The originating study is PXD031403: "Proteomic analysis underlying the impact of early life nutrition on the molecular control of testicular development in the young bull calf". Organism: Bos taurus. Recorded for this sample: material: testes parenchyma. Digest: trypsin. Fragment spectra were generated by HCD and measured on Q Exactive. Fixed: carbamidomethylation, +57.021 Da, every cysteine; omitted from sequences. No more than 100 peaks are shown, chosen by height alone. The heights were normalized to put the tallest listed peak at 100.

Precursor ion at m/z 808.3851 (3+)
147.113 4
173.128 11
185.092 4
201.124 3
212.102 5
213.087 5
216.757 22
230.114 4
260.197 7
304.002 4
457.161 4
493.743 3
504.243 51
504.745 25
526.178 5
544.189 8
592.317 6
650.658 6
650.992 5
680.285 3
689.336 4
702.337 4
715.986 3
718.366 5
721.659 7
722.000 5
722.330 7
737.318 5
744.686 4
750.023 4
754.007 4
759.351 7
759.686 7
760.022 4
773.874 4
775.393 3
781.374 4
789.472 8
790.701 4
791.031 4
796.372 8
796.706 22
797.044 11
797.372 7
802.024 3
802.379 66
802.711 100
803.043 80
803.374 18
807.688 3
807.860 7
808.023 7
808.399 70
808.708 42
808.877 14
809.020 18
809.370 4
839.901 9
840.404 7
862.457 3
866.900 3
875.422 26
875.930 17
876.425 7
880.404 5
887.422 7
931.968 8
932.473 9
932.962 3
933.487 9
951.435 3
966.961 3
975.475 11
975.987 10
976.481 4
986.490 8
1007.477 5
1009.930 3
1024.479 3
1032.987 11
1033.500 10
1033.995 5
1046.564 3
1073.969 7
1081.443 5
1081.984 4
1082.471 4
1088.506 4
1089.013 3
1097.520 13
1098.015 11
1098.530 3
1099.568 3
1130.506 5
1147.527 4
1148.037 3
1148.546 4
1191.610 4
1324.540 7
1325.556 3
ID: QTEDSLANEHDHLASKEEELK
Conf.: confident
Precursor mass error: +3.6 ppm; Share of listed intensity explained: 48%; Bond coverage: 13 of 20; Protein: Kinectin 1 (KTN1, A0AAA9SFW6); Residues: 618-638; Organism: Bos taurus; Measured neutral mass: 2422.133 Da
Peak annotations: y1 147.113 | b2-H2O 212.102 | b2-NH3 213.087 | b2 230.114 | y2 260.197 | b4-NH3 457.161 | b5-NH3 544.189 | y10^2 592.317 | b12-H2O^2 680.285 | y12^2 718.366 | b13-NH3^2 737.318 | y13-H2O^2 773.874 | p-H2O^3 802.379 | p-H2O^3 13C 802.711 | p-H2O^3 13C2 803.043 | p-H2O^3 13C3 803.374 | y14^2 839.901 | y14^2 13C 840.404 | y7 862.457 | y15-NH3^2 866.900 | y15^2 875.422 | y15^2 13C 875.930 | y15^2 13C2 876.425 | b16-NH3^2 880.404 | y16^2 931.968 | y16^2 13C 932.473 | y8 933.487 | y17-NH3^2 966.961 | y17^2 975.475 | y18-NH3^2 1024.479 | y18^2 1032.987 | y9 1046.564 | b19-NH3^2 1073.969 | b19^2 1082.471 | y19-H2O^2 1088.506 | y19-H2O^2 13C 1089.013 | y19^2 1097.520 | y19^2 13C 1098.015 | b20-NH3^2 1130.506
Probable second peptide in the scan: TVETRDGQVINETSQHHDDLE, 3+, precursor 808.37. Ions: b2 201.124 | b6 702.337 | b8 887.422 | b9 986.490 | b10 1099.568 | y11 1324.540